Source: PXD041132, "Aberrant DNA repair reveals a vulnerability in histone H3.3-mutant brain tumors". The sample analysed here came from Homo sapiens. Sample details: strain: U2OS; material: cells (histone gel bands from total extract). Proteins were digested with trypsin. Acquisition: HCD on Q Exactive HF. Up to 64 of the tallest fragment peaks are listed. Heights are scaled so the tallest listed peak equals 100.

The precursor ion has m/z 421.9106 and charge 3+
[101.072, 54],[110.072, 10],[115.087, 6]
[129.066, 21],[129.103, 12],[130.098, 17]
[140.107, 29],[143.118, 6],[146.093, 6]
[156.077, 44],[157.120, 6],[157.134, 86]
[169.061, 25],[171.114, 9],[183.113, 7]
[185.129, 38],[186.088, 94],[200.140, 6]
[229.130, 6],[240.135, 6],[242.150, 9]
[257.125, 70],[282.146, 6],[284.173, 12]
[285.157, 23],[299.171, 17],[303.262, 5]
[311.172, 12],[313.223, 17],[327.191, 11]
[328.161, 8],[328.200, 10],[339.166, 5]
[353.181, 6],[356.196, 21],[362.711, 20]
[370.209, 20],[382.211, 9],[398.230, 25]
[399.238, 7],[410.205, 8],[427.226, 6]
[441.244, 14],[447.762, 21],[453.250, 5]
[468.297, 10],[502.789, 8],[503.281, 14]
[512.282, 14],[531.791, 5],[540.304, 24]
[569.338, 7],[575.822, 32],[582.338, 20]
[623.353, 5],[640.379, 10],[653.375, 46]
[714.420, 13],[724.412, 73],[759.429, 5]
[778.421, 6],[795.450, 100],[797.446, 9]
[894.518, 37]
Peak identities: 795.450 is y7; 186.088 is int. GQ; 157.134 is a2; 724.412 is y6; 257.125 is int. AGQ; 101.072 is Imm-Q; 653.375 is y5; 156.077 is y1; 185.129 is b2; 894.518 is y8; 575.822 is y11^2; 398.230 is y7^2; 285.157 is int. GQV; 356.196 is int. AGQV; 447.762 is y8^2; 129.066 is int. AG; 370.209 is b4; 362.711 is y6^2; 582.338 is y4; 299.171 is int. NK[Propionyl]; 313.223 is int. K[Propionyl]K; 441.244 is int. AANK[Propionyl]; 503.281 is y9-17^2; 284.173 is y2; 327.191 is y5^2; 468.297 is y3; 110.072 is Imm-H; 171.114 is int. VA; 242.150 is b3; 328.161 is int. AAAN; 143.118 is int. VA-28; 353.181 is b4-17; 778.421 is b9-18; 531.791 is y10-17^2
Peptide: IAGQVAAANK[Propionyl]KH, 85%
Modified residues: propionylation on K10 | Precursor error: +0.4 ppm | Intensity explained: 77% | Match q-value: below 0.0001 | Species: Homo sapiens | Neutral mass: 1262.710 Da | Order not fixed by the main ion series: none